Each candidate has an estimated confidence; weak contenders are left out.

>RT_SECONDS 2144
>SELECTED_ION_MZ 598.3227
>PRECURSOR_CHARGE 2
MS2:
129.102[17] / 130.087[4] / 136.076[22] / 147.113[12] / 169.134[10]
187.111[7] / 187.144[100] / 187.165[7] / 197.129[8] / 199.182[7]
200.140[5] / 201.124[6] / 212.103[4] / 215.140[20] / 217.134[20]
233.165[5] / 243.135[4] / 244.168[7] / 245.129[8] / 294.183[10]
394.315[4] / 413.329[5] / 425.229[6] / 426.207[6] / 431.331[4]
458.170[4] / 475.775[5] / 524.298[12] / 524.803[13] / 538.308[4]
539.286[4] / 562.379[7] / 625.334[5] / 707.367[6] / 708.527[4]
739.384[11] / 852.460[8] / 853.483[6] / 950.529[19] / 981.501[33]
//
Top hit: TIELNSLMFK (prob. 0.99)
PTMs: none
Chemical formula: C54H90N12O16S
Error: -0.8 ppm
Explained intensity: 56%
Cleavages seen: 8 of 9
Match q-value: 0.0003
Order taken from the database: T1-I2
Annotated peaks: 129.102 [y1-H2O], 130.087 [y1-NH3], 147.113 [y1], 187.144 [a2], 197.129 [b2-H2O], 201.124 [internal-SL], 215.140 [b2], 243.135 [internal-IE], 294.183 [y2], 425.229 [y3], 538.308 [y4], 539.286 [y9-NH3^2], 625.334 [y5], 739.384 [y6], 852.460 [y7], 981.501 [y8]

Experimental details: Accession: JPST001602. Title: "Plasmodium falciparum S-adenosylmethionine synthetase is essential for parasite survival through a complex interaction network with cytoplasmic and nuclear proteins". Sample conditions: organism: Plasmodium falciparum; strain: NF54; extract: streptavidin pull-down of biotinylated proteins; method: nanoLC-MS/MS Orbitrap Exploris 480 DDA positive mode. Digestion protease: trypsin. The fragments were produced by HCD.